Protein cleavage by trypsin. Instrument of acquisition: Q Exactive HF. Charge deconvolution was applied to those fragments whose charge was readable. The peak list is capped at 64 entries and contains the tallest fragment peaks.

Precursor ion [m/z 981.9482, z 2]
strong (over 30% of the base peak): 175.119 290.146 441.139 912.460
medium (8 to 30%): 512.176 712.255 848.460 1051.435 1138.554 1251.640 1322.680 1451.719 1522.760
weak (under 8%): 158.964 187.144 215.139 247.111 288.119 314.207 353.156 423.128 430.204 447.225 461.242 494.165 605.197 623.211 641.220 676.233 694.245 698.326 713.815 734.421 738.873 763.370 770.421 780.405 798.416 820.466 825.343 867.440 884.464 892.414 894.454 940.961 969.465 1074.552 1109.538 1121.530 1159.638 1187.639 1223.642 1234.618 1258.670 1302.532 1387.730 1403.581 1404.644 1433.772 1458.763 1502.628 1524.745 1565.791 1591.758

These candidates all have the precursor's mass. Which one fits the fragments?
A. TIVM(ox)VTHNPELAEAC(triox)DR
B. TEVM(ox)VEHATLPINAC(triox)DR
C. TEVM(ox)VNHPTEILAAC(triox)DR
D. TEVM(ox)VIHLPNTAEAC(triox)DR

Choice A (TIVM(ox)VTHNPELAEAC(triox)DR). Matched b and y fragment ions: 20 for A, 7 for B, 6 for C and 10 for D.

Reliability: 90%
What each peak is:
y1	175.12
a2	187.14
b2	215.14
int(VM(ox))	247.11
y2	290.15
b3	314.21
int(THN)	353.16
y3-H2O	423.13
y3	441.14
int(VM(ox)VT)	447.23
b4	461.24
y4-H2O	494.17
y4	512.18
y5-H2O	623.21
y5	641.22
y6-H2O	694.25
y6	712.26
b7-CH4SO	734.42
a7	770.42
b7-H2O	780.41
b7	798.42
y7	825.34
b8-CH4SO	848.46
a8	884.46
b8-H2O	894.45
b8	912.46
y9	1051.44
b10-CH4SO	1074.55
b10-NH3	1121.53
b10	1138.55
b11-CH4SO	1187.64
a11	1223.64
b11-NH3	1234.62
b11	1251.64
b12-CH4SO	1258.67
y11	1302.53
b12	1322.68
y12	1403.58
b13	1451.72
b14-CH4SO	1458.76
b14	1522.76